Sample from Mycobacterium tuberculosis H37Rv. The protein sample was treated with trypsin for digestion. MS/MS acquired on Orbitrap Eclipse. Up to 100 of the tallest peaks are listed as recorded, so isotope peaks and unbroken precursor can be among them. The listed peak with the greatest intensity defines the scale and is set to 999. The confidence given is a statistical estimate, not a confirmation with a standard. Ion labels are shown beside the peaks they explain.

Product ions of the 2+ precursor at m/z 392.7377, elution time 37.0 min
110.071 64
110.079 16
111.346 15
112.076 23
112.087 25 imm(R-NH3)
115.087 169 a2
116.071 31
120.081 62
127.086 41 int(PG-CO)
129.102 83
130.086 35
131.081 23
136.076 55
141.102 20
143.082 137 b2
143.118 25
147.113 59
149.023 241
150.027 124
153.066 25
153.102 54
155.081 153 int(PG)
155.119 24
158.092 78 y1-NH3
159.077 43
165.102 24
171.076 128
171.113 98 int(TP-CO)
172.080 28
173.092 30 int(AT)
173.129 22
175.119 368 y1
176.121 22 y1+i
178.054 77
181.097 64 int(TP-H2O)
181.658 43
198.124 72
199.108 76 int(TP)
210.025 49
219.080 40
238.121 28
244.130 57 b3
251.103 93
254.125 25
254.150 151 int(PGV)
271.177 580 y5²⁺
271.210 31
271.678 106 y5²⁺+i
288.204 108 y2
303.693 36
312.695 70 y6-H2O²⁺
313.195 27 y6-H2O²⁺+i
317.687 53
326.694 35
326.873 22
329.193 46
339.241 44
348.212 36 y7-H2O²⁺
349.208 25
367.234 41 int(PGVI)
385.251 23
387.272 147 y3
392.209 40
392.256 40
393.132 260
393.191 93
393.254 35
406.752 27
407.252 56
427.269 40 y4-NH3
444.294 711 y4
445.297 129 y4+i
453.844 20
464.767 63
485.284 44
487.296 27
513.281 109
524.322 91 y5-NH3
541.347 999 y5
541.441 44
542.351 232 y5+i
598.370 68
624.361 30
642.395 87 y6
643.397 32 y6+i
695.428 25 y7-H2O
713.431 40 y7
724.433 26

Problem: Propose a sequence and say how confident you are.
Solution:
* AATPGVIR (firm)

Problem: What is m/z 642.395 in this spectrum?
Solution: The peak at m/z 642.395 is assigned to y6, which represents the last 6 residues (TPGVIR), charge 1+.